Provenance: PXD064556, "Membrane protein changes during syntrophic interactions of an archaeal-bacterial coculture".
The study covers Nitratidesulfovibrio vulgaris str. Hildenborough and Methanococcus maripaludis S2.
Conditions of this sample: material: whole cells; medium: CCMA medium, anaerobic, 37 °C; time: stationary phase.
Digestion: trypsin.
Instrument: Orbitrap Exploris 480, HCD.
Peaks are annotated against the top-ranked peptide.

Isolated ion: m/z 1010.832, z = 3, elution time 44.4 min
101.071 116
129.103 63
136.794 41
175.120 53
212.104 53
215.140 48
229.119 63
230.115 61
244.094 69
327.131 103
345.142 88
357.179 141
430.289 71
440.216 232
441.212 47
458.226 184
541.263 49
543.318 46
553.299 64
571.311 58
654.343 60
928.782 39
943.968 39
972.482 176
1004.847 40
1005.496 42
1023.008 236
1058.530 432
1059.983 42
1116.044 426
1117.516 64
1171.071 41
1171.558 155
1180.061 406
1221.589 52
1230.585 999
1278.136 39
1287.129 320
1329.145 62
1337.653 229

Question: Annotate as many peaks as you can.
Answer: y(1) 175.120, y(3) 430.289, y(11)^2 654.343, y(16)^2 943.968, y(17)^2 972.482, y(18)^2 1023.008, y(19)^2 1058.530, y(20)^2 1116.044, y(21)^2 1180.061, y(22)^2 1230.585, y(23)^2 1287.129, y(24)^2 1337.653, b(2) 229.119, b(3) 357.179, b(4) 458.226, b(5) 571.311, y(21)-H2O^2 1171.071, y(21)-NH3^2 1171.558, y(22)-H2O^2 1221.589, y(23)-H2O^2 1278.136, y(24)-NH3^2 1329.145, b(4)-H2O 440.216, b(5)-H2O 553.299, a(5) 543.318, int(QT-H2O) 212.104, int(TL) 215.140, int(QT) 230.115, int(DQ) 244.094, int(DQT-H2O) 327.131, int(DQT) 345.142, Q immonium 101.071

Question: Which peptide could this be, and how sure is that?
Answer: IDQTLTQDATGTMAYLQFEAMGVDRVR, 99%

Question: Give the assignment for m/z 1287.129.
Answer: Peak m/z 1287.129 -> y(23)^2: the last 23 residues (LTQDATGTMAYLQFEAMGVDRVR), charge 2+.